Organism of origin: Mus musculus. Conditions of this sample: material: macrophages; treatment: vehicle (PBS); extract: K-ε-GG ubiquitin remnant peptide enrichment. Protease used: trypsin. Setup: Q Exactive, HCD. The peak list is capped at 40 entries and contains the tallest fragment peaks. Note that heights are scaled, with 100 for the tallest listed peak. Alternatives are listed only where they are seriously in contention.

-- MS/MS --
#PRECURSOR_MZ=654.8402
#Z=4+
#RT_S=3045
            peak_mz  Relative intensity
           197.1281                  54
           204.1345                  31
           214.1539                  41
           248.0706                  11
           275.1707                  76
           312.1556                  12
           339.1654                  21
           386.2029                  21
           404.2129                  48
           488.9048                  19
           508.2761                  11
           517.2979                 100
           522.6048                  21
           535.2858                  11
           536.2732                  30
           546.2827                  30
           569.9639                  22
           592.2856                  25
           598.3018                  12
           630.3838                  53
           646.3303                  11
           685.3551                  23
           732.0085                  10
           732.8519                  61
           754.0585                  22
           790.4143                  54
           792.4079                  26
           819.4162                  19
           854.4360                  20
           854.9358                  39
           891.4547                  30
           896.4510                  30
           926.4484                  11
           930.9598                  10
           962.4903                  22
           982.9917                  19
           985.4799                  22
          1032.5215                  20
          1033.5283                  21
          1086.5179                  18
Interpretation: QIDPVVLK[GG]HC[Carbamidomethyl]HAAAATC[Carbamidomethyl]ILEAGK, 0.99
Chemical formula: C112H186N34O34S2; Mass error: +0.2 ppm; Cleavages seen: 13 of 22; Protein match: COMM domain-containing protein 3 (Commd3, Q63829); Location: 53-75; Taxon: Mus musculus; Precursor neutral mass: 2615.332 Da
Annotation:
197.1281,int PV
204.1345,y(2)
214.1539,a(2)
275.1707,y(3)
312.1556,int DPV
339.1654,b(3)-H2O
386.2029,y(4)-H2O
404.2129,y(4)
517.2979,y(5)
535.2858,b(5)-H2O
536.2732,b(5)-NH3
630.3838,y(6)
754.0585,y(20)^3+
790.4143,y(7)
792.4079,b(13)^2+
819.4162,b(14)-NH3^2+
854.4360,b(15)-H2O^2+
854.9358,b(15)-NH3^2+
891.4547,y(8)
926.4484,y(16)^2+
962.4903,y(9)
982.9917,y(17)^2+
985.4799,b(17)-NH3^2+
1032.5215,y(18)^2+
1033.5283,y(10)